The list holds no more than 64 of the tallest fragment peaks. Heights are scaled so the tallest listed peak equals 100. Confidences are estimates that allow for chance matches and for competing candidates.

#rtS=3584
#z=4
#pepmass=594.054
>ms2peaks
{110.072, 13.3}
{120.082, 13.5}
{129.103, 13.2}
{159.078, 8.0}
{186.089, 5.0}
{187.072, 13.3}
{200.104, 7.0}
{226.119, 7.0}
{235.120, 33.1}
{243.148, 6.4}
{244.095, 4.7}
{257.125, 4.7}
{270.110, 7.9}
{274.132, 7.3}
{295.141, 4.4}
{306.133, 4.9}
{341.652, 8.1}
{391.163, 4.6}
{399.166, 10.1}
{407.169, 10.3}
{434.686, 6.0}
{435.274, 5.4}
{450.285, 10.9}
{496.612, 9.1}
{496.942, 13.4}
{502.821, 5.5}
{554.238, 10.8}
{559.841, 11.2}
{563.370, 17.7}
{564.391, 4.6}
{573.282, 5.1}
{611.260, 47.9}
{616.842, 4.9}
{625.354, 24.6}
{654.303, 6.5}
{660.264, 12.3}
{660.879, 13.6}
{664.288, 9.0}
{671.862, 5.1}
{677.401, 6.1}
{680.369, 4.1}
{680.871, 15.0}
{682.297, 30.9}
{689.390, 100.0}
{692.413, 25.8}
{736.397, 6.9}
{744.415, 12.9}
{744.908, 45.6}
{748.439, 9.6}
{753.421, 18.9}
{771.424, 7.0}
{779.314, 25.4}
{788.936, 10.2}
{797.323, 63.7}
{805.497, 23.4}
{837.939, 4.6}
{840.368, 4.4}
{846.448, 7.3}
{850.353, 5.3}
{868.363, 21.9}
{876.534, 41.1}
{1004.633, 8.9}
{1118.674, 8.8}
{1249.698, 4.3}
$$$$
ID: HPGDFGADAQGAMNKALELFRK
Est. probability: 0.99
Share of listed intensity explained: 86% | Cleavages seen: 16 of 21 | Source protein: Myoglobin (MB, P02144) | Residues: 120-141 | Species: Homo sapiens | Residues whose order the peaks leave open: H1-P2, G3-D4, A12-M13, F20-K22
Matched peaks:
- immonium H, 110.072
- immonium F, 120.082
- y1-18, 129.103
- internal AD-28, 159.078
- internal QG, 186.089
- internal AD, 187.072
- internal AQ, 200.104
- b2, 235.120
- internal NK, 243.148
- internal GAD, 244.095
- internal AQG, 257.125
- internal PGD, 270.110
- b3-18, 274.132
- b6(2+), 306.133
- b7(2+), 341.652
- internal DFGA, 391.163
- b8(2+), 399.166
- b4, 407.169
- b9(2+), 434.686
- y3, 450.285
- y8(2+), 502.821
- b5, 554.238
- y9(2+), 559.841
- y4, 563.370
- b6, 611.260
- y10-17(2+), 616.842
- a7, 654.303
- y11(2+), 660.879
- b7-18, 664.288
- y12-17(2+), 680.871
- b7, 682.297
- y12(2+), 689.390
- y5, 692.413
- y13-18(2+), 744.415
- y13-17(2+), 744.908
- y13(2+), 753.421
- b8-18, 779.314
- y14(2+), 788.936
- b8, 797.323
- y6, 805.497
- y15-17(2+), 837.939
- a9, 840.368
- y15(2+), 846.448
- b9-18, 850.353
- b9, 868.363
- y7, 876.534
- y8, 1004.633
- y9, 1118.674

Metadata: Species sampled: Homo sapiens. Digest: trypsin. Fragmentation: HCD.